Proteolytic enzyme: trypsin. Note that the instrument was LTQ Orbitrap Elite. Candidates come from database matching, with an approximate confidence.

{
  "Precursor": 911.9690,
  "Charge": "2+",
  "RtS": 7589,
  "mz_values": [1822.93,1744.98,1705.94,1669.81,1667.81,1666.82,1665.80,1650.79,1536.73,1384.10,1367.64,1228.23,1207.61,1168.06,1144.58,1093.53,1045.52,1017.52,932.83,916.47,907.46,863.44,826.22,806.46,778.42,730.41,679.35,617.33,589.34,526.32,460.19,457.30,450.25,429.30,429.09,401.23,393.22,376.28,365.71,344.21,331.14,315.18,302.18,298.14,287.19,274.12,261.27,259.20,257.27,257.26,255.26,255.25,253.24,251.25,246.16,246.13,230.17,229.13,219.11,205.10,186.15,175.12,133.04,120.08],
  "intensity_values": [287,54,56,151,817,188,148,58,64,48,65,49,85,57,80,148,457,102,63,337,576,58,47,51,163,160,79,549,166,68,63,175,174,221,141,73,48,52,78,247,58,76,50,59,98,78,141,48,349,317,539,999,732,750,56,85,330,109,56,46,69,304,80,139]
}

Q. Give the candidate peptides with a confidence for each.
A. (+229.16)-GGLC(+57.02)IADEVQTGFAR
Assignment confidence: almost certain
Could also be: n/a

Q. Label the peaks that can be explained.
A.
- imm F, 120.08
- imm C(cam), 133.04
- y(1), 175.12
- y(2)-NH3, 229.13
- whole tag, 230.17
- y(2), 246.16
- a(1), 259.20
- b(1), 287.19
- int(GLC(+57.02)), 331.14
- b(2), 344.21
- y(3), 393.22
- a(3), 429.30
- y(4), 450.25
- b(3), 457.30
- int(C(+57.02)IAD), 460.19
- a(4), 589.34
- b(4), 617.33
- y(6), 679.35
- b(5), 730.41
- y(7), 778.42
- y(8), 907.46
- b(7), 916.47
- a(8), 1017.52
- b(8), 1045.52
- y(10), 1093.53
- b(9), 1144.58
- y(14), 1536.73
- parent, 1822.93

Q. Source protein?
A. Alanine--glyoxylate aminotransferase 2, mitochondrial (A0A3Q2D6X2), residues 320 to 334 (shared; other genes: 1).

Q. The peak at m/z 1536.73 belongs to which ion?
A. The ion y(14) accounts for m/z 1536.73: the last 14 residues (GLCIADEVQTGFAR), charge 1+.

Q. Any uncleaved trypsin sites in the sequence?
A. Zero.

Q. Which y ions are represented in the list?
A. y1, y2, y3, y4, y6, y7, y8, y10 and y14.